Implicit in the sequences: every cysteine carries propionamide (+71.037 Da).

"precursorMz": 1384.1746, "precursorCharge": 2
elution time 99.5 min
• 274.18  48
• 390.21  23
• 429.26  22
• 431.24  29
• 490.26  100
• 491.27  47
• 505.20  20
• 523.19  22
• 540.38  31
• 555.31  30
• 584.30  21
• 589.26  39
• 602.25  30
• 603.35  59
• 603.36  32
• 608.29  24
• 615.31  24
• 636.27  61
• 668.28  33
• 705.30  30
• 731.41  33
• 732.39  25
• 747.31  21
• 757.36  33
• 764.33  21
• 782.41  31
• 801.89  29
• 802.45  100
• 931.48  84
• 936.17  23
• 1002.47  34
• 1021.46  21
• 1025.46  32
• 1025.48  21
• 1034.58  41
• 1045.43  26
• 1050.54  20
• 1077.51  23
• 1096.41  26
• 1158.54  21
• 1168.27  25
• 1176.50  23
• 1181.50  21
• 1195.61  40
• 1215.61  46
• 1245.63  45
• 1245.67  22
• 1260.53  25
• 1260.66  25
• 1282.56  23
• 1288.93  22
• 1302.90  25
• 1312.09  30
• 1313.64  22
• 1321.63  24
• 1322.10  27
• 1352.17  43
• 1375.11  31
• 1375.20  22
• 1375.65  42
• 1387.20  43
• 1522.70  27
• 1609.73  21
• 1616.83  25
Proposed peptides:
  YCGQLQM[Oxidation]IQEQISNLEAQITDVR - near certain
Chemical formula: C116H191N33O41S2; Monoisotopic mass: 2766.3317 Da; Bonds covered: 12 of 22; Protein's organism: Homo sapiens; Residues the ladder does not order: Y1-C2, G3-Q4, M7-I12, N14-L15, T20-D21, V22-R23
Fragment ions: {"y_4": 490.26, "y_7": 802.45, "y_8": 931.48, "b_5": 636.27, "y_5": 603.35, "y_2": 274.18, "y_21²⁺": 1215.61, "y_11": 1245.63, "precursor-CH4SO²⁺": 1352.17, "precursor-NH3²⁺": 1375.65, "y_6": 731.41, "b_12": 1522.70, "a_5": 608.29, "b_4": 523.19, "b_6-NH3": 747.31, "b_13": 1609.73, "b_6": 764.33}

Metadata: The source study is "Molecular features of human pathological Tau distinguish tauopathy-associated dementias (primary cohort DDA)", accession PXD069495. Sample organism: Homo sapiens. Sample details: material: cerebral cortex; clinical group: Alzheimer disease; extract: sarkosyl-insoluble fraction. The proteins were cleaved with trypsin. Instrument for these spectra: timsTOF Pro.